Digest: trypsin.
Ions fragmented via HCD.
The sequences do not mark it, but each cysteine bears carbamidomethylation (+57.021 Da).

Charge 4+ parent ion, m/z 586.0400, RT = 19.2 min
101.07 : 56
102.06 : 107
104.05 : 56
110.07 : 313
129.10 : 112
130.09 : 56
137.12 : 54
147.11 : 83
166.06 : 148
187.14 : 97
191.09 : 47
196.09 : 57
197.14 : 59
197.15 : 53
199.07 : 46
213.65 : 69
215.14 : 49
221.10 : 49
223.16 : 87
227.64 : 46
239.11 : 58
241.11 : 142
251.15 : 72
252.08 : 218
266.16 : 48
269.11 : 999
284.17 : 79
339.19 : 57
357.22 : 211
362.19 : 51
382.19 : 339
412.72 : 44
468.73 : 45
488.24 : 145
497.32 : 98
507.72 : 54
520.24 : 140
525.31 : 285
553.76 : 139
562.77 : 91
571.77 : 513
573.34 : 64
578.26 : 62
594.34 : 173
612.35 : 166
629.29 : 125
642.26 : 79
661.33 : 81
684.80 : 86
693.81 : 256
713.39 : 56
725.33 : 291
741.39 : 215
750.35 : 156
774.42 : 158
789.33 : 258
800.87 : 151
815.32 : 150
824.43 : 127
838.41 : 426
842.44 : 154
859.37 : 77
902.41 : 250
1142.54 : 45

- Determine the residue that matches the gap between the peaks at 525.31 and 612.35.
  That is a gap of 87.04, so it matches serine (S) (residue mass 87.03).

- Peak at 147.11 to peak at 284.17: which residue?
  The peaks are 137.06 apart, matching histidine (H) with residue mass 137.06.

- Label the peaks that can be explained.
    147.11 y(1)
  284.17 y(2)
  1142.54 y(9)
  571.77 y(9)(2+)
  629.29 y(10)(2+)
  693.81 y(11)(2+)
  750.35 y(12)(2+)
  800.87 y(13)(2+)
  357.22 b(3)
  227.64 b(4)(2+)
  525.31 b(5)
  612.35 b(6)
  741.39 b(7)
  842.44 b(8)
  129.10 y(1)-H2O
  130.09 y(1)-NH3
  266.16 y(2)-H2O
  562.77 y(9)-H2O(2+)
  684.80 y(11)-H2O(2+)
  594.34 b(6)-H2O
  362.19 b(7)-H2O(2+)
  824.43 b(8)-H2O
  412.72 b(8)-H2O(2+)
  497.32 a(5)
  713.39 a(7)
  101.07 imm(Q)
  102.06 imm(E)
  110.07 imm(H)

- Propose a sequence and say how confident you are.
  1. RVTPASETLEDPCRTESQHK [0.90]

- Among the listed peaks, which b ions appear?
  b3, b4, b5, b6, b7 and b8.